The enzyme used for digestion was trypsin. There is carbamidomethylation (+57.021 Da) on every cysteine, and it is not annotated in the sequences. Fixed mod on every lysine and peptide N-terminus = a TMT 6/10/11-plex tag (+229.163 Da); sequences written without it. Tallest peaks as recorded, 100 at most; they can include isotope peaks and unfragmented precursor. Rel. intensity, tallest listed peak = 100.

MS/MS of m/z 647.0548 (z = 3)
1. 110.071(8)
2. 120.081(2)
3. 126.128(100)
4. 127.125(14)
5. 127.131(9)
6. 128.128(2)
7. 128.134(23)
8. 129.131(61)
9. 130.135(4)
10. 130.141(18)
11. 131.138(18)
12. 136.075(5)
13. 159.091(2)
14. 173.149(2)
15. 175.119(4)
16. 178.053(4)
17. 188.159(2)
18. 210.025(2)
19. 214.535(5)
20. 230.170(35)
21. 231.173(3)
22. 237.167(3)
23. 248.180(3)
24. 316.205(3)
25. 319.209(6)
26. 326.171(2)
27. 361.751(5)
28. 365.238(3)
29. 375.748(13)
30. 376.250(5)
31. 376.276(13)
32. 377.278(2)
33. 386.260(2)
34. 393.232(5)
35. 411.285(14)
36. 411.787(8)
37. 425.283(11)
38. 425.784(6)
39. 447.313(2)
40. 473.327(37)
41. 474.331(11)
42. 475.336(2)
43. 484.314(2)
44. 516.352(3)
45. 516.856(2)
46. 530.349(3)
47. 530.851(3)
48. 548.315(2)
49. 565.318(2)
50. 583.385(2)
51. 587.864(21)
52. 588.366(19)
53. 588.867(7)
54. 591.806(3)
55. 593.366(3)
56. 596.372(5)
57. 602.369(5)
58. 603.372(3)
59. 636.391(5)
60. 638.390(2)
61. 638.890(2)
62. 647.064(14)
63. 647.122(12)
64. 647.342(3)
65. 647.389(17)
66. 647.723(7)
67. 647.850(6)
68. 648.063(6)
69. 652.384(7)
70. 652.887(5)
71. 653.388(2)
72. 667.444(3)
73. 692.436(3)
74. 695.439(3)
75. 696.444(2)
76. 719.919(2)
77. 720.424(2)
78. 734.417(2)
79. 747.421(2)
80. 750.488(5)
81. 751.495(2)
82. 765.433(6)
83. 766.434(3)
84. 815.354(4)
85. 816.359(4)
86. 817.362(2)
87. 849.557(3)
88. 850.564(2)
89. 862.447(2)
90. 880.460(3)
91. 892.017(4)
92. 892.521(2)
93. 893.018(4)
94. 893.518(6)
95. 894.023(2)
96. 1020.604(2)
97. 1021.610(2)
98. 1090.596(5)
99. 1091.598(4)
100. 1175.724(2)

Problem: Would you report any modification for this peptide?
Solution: No, there is none to report.

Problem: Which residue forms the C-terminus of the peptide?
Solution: K (lysine).

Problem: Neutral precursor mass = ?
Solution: Taking the proton mass 1.00728 off the m/z and then multiplying by 3 gives 1938.143 Da.

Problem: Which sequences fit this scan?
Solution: {"YKVPLDEYPK": "99%"}

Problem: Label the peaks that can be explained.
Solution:
mz,ion
126.128,reporter ion
127.125,reporter ion
127.131,reporter ion
128.128,reporter ion
128.134,reporter ion
129.131,reporter ion
130.135,reporter ion
130.141,reporter ion
131.138,reporter ion
136.075,Y immonium
230.170,tag ion
231.173,tag ion isotope
237.167,y2 2+
326.171,internal PLD
365.238,a1
375.748,b2 2+
376.250,b2 2+ isotope
376.276,y1
377.278,y1 isotope
393.232,b1
425.283,b3 2+
425.784,b3 2+ isotope
473.327,y2
474.331,y2 isotope
475.336,y2 2nd isotope
530.349,b5 2+
530.851,b5 2+ isotope
587.864,b6 2+
588.366,b6 2+ isotope
588.867,b6 2+ 2nd isotope
636.391,y3
652.384,b7 2+
652.887,b7 2+ isotope
653.388,b7 2+ 2nd isotope
747.421,y4-H2O
750.488,b2
751.495,b2 isotope
765.433,y4
766.434,y4 isotope
849.557,b3
850.564,b3 isotope
862.447,y5-H2O
880.460,y5
1090.596,y7
1091.598,y7 isotope

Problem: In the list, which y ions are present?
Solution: y1, y2, y3, y4, y5 and y7.

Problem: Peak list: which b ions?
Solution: b1, b2, b3, b5, b6 and b7.

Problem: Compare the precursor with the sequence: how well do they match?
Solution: A theoretical m/z of 647.0551 puts the error at -0.5 ppm.

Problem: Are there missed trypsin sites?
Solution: missed=1; after K2.